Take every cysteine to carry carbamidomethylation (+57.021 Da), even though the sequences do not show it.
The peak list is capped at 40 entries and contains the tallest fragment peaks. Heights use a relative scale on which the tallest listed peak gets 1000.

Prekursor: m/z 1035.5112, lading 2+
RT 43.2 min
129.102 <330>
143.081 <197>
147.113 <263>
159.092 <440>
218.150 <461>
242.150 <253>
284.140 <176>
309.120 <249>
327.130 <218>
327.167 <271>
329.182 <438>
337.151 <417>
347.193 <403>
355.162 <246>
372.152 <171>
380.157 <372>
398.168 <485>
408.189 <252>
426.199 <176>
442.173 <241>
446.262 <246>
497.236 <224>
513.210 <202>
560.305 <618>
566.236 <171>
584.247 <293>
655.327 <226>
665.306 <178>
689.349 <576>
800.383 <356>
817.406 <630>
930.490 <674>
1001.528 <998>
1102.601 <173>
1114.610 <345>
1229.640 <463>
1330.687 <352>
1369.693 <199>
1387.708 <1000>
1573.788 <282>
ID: AAVN(-nh3)GTWGTDIALQENVEAK [0.70]; other [0.30]
Measured neutral mass: 2069.008 Da
What each peak is: 147.113 = y1; 218.150 = y2; 347.193 = y3; 446.262 = y4; 560.305 = y5; 689.349 = y6; 817.406 = y7; 930.490 = y8; 1001.528 = y9; 1114.610 = y10; 1229.640 = y11; 1330.687 = y12; 1387.708 = y13; 1573.788 = y14; 143.081 = b2; 242.150 = b3; 497.236 = b6; 129.102 = y1-18; 329.182 = y3-18; 800.383 = y7-17; 1369.693 = y13-18; 665.306 = b7-18; 355.162 = internal VN(-nh3)GT; 372.152 = internal QEN; 442.173 = internal N(-nh3)GTW; 159.092 = Imm-W

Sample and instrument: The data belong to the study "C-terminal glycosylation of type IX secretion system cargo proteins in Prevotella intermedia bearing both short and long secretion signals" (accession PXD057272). organism=Prevotella intermedia ATCC 25611 = DSM 20706. Sample details: strain: ATCC 25611; medium: brain-heart infusion and tryptic soy broth with hemin, vitamin K and cysteine; time: 24 h growth. The digest was prepared with trypsin. Instrument used: Orbitrap Fusion Lumos.